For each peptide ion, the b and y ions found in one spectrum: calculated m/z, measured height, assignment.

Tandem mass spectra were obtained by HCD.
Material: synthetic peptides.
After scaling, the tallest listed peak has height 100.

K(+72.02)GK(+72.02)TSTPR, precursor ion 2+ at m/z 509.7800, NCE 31
[175.119]=33 <y1>
[258.145]=4 <b2>
[272.172]=8 <y2>
[373.219]=1 <y3>
[381.211]=6 <y6++>
[409.722]=8 <y7++>
[458.261]=4 <b3>
[460.251]=3 <y4>
[561.299]=7 <y5>
[747.388]=2 <b6>
[761.415]=4 <y6>
[818.437]=100 <y7>

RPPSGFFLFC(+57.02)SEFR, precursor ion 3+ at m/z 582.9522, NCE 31
[175.119]=66 <y1>
[322.187]=44 <y2>
[349.650]=6 <y5++>
[451.230]=3 <y3>
[451.748]=15 <b8++>
[538.262]=93 <y4>
[605.297]=34 <b10++>
[642.336]=56 <b6>
[698.293]=57 <y5>
[789.404]=73 <b7>
[845.361]=100 <y6>
[958.445]=4 <y7>
[1049.557]=3 <b9>
[1105.514]=13 <y8>

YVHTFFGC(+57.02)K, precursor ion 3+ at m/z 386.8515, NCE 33
[147.113]=100 <y1>
[307.143]=33 <y2>
[364.165]=73 <y3>
[400.198]=21 <b3>
[448.708]=6 <y7++>
[501.246]=4 <b4>
[511.233]=36 <y4>
[658.302]=11 <y5>
[759.349]=25 <y6>

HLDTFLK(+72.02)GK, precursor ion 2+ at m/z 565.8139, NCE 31
[147.113]=55 <y1>
[204.134]=49 <y2>
[251.150]=100 <b2>
[364.192]=1 <b6++>
[366.177]=14 <b3>
[404.250]=42 <y3>
[467.225]=10 <b4>
[497.284]=1 <y8++>
[517.334]=21 <y4>
[614.293]=15 <b5>
[727.377]=17 <b6>
[765.451]=12 <y6>
[880.477]=57 <y7>
[927.493]=11 <b7>
[984.515]=6 <b8>
[993.562]=20 <y8>

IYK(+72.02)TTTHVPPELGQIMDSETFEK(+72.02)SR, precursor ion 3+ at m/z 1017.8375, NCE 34
[175.119]=19 <y1>
[262.151]=12 <y2>
[277.155]=8 <b2>
[296.158]=2 <y4++>
[340.187]=6 <b5++>
[462.267]=28 <y3>
[477.271]=18 <b3>
[508.774]=4 <b8++>
[557.301]=3 <b9++>
[578.318]=3 <b4>
[591.310]=16 <y4>
[670.348]=10 <b11++>
[726.890]=5 <b12++>
[738.378]=23 <y5>
[755.401]=6 <b13++>
[780.414]=3 <b6>
[819.430]=7 <b14++>
[839.426]=42 <y6>
[875.972]=3 <b15++>
[917.473]=30 <b7>
[968.468]=21 <y7>
[969.959]=2 <y16++>
[1016.541]=76 <b8>
[1055.500]=64 <y8>
[1113.594]=6 <b9>
[1170.527]=75 <y9>
[1301.568]=100 <y10>
[1339.689]=14 <b11>
[1414.652]=30 <y11>
[1452.773]=6 <b12>
[1509.795]=9 <b13>
[1599.732]=12 <y13>
[1637.853]=9 <b14>
[1712.816]=3 <y14>

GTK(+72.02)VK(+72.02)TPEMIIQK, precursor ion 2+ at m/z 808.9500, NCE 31
[147.113]=61 <y1>
[275.171]=21 <y2>
[359.193]=100 <b3>
[381.215]=2 <y6++>
[388.255]=49 <y3>
[458.261]=25 <b4>
[501.340]=22 <y4>
[615.326]=6 <b10++>
[632.380]=6 <y5>
[658.377]=17 <b5>
[729.915]=5 <y11++>
[759.425]=20 <b6>
[761.423]=2 <y6>
[858.475]=94 <y7>
[959.523]=72 <y8>
[1116.561]=1 <b9>
[1159.639]=77 <y9>
[1258.708]=42 <y10>

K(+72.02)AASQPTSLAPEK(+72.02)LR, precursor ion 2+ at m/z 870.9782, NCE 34
[175.119]=8 <y1>
[272.160]=23 <b2>
[288.203]=2 <y2>
[343.198]=31 <b3>
[430.230]=5 <b4>
[488.319]=3 <y3>
[558.288]=5 <b5>
[592.338]=3 <y10++>
[714.414]=21 <y5>
[785.452]=17 <y6>
[898.536]=6 <y7>
[985.568]=8 <y8>
[1086.615]=4 <y9>
[1183.668]=100 <y10>
[1311.727]=7 <y11>
[1398.759]=13 <y12>
[1469.796]=7 <y13>
[1540.833]=3 <y14>

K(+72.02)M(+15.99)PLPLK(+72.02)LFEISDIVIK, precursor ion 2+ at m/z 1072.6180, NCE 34
[147.113]=16 <y1>
[260.197]=19 <y2>
[348.159]=100 <b2>
[359.265]=16 <y3>
[472.349]=12 <y4>
[558.296]=23 <b4>
[674.408]=17 <y6>
[787.492]=11 <y7>
[793.974]=16 <y13++>
[916.535]=13 <y8>
[1063.603]=32 <y9>
[1176.688]=20 <y10>
[1228.701]=12 <b9>
[1376.804]=27 <y11>
[1586.940]=47 <y13>
[1797.077]=24 <y15>

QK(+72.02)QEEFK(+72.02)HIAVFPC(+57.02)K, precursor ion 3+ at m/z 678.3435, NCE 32
[147.113]=100 <y1>
[307.143]=1 <y2>
[325.670]=10 <y5++>
[329.182]=35 <b2>
[417.731]=8 <y7++>
[457.241]=13 <b3>
[600.288]=3 <b8++>
[656.830]=25 <b9++>
[692.349]=3 <b10++>
[788.895]=3 <y12++>
[834.454]=7 <y7>
[852.924]=2 <y13++>
[1062.510]=3 <b7>

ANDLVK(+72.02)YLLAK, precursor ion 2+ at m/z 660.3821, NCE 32
[147.113]=31 <y1>
[186.087]=39 <b2>
[218.150]=35 <y2>
[301.114]=100 <b3>
[331.234]=29 <y3>
[404.252]=1 <y6++>
[414.198]=16 <b4>
[438.727]=2 <b7++>
[444.318]=14 <y4>
[453.787]=9 <y7++>
[510.329]=2 <y8++>
[513.267]=8 <b5>
[607.381]=31 <y5>
[713.383]=1 <b6>
[807.497]=73 <y6>
[906.566]=47 <y7>
[989.530]=1 <b8>
[1019.650]=17 <y8>
[1134.677]=12 <y9>
[1248.720]=1 <y10>

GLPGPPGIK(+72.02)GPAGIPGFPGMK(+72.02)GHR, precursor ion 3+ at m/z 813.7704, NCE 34
[171.113]=60 <b2>
[175.119]=26 <y1>
[268.166]=4 <b3>
[325.187]=100 <b4>
[379.192]=3 <y6++>
[422.240]=2 <b5>
[576.314]=2 <b7>
[689.398]=4 <b8>
[1135.099]=26 <y22++>

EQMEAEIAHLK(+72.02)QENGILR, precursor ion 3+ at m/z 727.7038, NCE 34
[175.119]=47 <y1>
[258.108]=42 <b2>
[288.203]=31 <y2>
[389.149]=4 <b3>
[458.309]=11 <y4>
[572.352]=17 <y5>
[640.359]=59 <y10++>
[675.878]=25 <y11++>
[701.394]=27 <y6>
[732.420]=28 <y12++>
[796.941]=20 <y13++>
[829.453]=51 <y7>
[832.460]=64 <y14++>
[896.981]=44 <y15++>
[962.501]=51 <y16++>
[1029.569]=100 <y8>
[1142.653]=79 <y9>
[1279.712]=55 <y10>
[1350.749]=41 <y11>
[1463.833]=4 <y12>

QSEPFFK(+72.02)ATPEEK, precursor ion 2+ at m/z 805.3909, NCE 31
[147.113]=41 <y1>
[216.098]=42 <b2>
[276.155]=34 <y2>
[345.140]=45 <b3>
[405.198]=4 <y3>
[437.729]=5 <y7++>
[468.727]=2 <b7++>
[502.251]=100 <y4>
[511.264]=9 <y8++>
[589.262]=1 <b5>
[603.295]=38 <b10++>
[603.298]=38 <y5>
[633.324]=50 <y10++>
[674.336]=82 <y6>
[732.338]=2 <b12++>
[736.330]=4 <b6>
[874.452]=37 <y7>
[1007.483]=1 <b8>
[1021.520]=45 <y8>
[1168.589]=8 <y9>
[1265.641]=58 <y10>
[1394.684]=4 <y11>
[1463.669]=1 <b12>
[1481.716]=1 <y12>

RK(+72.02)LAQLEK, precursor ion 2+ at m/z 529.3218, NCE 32
[147.113]=100 <y1>
[271.176]=10 <b4++>
[276.155]=27 <y2>
[335.206]=18 <b5++>
[389.239]=12 <y3>
[391.748]=4 <b6++>
[470.309]=7 <b3>
[517.298]=4 <y4>
[541.346]=12 <b4>
[588.335]=2 <y5>
[669.404]=51 <b5>
[782.488]=31 <b6>
[901.535]=1 <y7>
[911.531]=43 <b7>